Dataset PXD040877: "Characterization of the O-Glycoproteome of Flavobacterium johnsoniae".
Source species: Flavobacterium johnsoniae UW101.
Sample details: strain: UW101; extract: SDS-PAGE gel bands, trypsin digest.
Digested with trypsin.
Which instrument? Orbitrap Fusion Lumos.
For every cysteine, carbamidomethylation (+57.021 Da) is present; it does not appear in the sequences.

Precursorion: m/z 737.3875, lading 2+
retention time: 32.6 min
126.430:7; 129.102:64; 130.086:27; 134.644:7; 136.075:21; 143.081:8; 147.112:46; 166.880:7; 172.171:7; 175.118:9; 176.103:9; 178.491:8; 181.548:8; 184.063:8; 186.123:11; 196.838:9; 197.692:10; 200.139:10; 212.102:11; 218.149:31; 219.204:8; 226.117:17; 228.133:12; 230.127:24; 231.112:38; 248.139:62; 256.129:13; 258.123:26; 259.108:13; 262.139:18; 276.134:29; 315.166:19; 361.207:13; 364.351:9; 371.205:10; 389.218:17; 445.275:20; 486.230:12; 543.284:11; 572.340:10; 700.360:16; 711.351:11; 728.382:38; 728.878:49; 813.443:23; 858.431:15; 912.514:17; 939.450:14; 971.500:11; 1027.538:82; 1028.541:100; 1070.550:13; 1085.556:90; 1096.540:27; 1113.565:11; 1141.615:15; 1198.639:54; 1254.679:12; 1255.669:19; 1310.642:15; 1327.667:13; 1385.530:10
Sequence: QFLGGLERPDVDK 99%
Molecular formula: C65H104N18O21; Monoisotopic mass: 1472.7623 Da; Intensity explained: 57%; Cleavages seen: 7 of 12; Protein's organism: Flavobacterium johnsoniae; Precursor neutral mass: 1472.760 Da; Stretches of unproven order: Q1-F2, G5-L6, E7-D10
Matched peaks: 129.102 [y1-H2O], 130.086 [y1-NH3], 147.112 [y1], 228.133 [int(LGG)], 248.139 [a2], 258.123 [b2-H2O], 259.108 [b2-NH3], 262.139 [y2], 276.134 [b2], 361.207 [y3], 371.205 [b3-H2O], 389.218 [b3], 486.230 [b5-NH3], 543.284 [y10++], 728.382 [p-H2O++], 728.878 [p-NH3++], 858.431 [y7], 1028.541 [y9], 1085.556 [y10], 1096.540 [b10-NH3], 1113.565 [b10], 1198.639 [y11], 1310.642 [b12-NH3], 1327.667 [b12]
Likely also present: ITDRDVIVDINAK, 2+, precursor 736.41. Ions: 218.149 [y2], 445.275 [y4], 700.360 [b6], 813.443 [b7], 912.514 [b8], 1027.538 [b9]